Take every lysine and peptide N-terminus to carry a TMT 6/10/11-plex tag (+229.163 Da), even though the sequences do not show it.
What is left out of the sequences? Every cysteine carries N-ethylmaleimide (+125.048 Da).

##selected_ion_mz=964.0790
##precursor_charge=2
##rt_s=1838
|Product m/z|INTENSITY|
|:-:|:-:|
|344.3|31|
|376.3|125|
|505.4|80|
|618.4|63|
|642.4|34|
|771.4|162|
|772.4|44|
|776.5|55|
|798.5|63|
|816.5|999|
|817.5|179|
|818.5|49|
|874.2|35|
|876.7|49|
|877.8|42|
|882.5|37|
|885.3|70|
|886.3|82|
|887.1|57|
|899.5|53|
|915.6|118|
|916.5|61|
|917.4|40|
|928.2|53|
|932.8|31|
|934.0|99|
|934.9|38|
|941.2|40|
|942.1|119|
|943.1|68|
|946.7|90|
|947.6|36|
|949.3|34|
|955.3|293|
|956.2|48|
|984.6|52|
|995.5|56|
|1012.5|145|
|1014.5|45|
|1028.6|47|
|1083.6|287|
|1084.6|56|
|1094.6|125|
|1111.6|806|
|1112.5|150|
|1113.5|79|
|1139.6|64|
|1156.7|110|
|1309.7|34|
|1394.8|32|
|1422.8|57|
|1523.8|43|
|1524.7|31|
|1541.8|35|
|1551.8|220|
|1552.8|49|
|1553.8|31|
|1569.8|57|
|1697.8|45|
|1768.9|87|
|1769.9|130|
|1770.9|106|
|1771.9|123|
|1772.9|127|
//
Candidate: RQQEQLVPTLEK, probability 0.99
Modified residues: only the fixed ones
Elemental formula: C79[13C]8H149N21[15N]2O25
Precursor error: +6.8 ppm
Matched intensity: 68%
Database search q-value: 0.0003
Species: Mus musculus
Assigned peaks:
m/z 376.3: y1
m/z 505.4: y2
m/z 618.4: y3
m/z 642.4: b3
m/z 771.4: b4
m/z 772.4: b4 M+1
m/z 798.5: y5-H2O
m/z 816.5: y5
m/z 817.5: y5 M+1
m/z 882.5: b5-NH3
m/z 899.5: b5
m/z 915.6: y6
m/z 916.5: y6 M+1
m/z 955.3: p-H2O++
m/z 984.6: a6
m/z 995.5: b6-NH3
m/z 1012.5: b6
m/z 1028.6: y7
m/z 1083.6: a7
m/z 1094.6: b7-NH3
m/z 1111.6: b7
m/z 1112.5: b7 M+1
m/z 1139.6: y8-NH3
m/z 1156.7: y8
m/z 1309.7: b9
m/z 1394.8: a10
m/z 1422.8: b10
m/z 1541.8: y11
m/z 1551.8: b11
m/z 1552.8: b11 M+1

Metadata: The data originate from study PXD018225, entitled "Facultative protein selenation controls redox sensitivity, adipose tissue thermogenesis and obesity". The sample derives from Mus musculus. The protease here was trypsin. MS instrument: LTQ Orbitrap Velos | fragmentation: CID. Fragment m/z values are accurate only to about 0.5.